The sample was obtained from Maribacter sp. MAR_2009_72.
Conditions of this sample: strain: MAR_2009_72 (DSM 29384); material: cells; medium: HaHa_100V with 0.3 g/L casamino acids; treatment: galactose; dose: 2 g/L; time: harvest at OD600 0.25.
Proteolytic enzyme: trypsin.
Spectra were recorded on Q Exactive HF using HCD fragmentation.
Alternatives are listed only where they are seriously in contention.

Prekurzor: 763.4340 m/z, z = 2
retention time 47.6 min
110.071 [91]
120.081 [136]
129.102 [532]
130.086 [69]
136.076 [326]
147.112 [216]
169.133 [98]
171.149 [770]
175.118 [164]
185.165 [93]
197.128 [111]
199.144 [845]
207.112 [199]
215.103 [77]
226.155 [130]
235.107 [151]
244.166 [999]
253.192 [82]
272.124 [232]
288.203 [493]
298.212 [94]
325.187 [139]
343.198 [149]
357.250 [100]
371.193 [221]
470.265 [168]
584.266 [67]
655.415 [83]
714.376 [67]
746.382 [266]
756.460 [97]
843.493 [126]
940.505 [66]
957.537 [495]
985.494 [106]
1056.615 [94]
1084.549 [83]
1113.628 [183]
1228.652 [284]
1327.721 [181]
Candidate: VVVDGVNSTGGIAIPK
Probability: 99%
Modifications: none | Formula: C67H116N18O22 | Mass error: +1.5 ppm | Matched intensity: 68%
Fragment matches:
110.071 [91] ?
120.081 [136] ?
129.102 [532] y1-H2O+
130.086 [69] y1-NH3+
136.076 [326] ?
147.112 [216] y1+
169.133 [98] ?
171.149 [770] a2+
175.118 [164] ?
185.165 [93] ?
197.128 [111] ?
199.144 [845] b2+
207.112 [199] ?
215.103 [77] int(VD)
226.155 [130] y2-H2O+
235.107 [151] ?
244.166 [999] y2+
253.192 [82] ?
272.124 [232] int(VDG)
288.203 [493] ?
298.212 [94] b3+
325.187 [139] ?
343.198 [149] ?
357.250 [100] y3+
371.193 [221] int(VVDG)
470.265 [168] b5+
584.266 [67] ?
655.415 [83] y7+
714.376 [67] ?
746.382 [266] ?
756.460 [97] y8+
843.493 [126] y9+
940.505 [66] y10-NH3+
957.537 [495] y10+
985.494 [106] b11+
1056.615 [94] ?
1084.549 [83] ?
1113.628 [183] y12+
1228.652 [284] y13+
1327.721 [181] y14+